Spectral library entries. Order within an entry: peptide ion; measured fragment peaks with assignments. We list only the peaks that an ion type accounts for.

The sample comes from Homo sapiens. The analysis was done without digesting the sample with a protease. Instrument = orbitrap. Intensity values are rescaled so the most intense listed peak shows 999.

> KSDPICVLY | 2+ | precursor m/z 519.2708
72.082 290 immonium V
84.082 36 immonium K-NH3
86.097 999 immonium L/I
136.076 297 immonium Y
182.082 697 y1
295.166 124 y2
314.154 25 PIC internal
331.163 48 b3
413.224 111 PICV internal
541.297 42 b5
644.308 396 b6
715.383 34 a7
743.378 778 b7
856.462 203 b8
Posterior probability: 0.99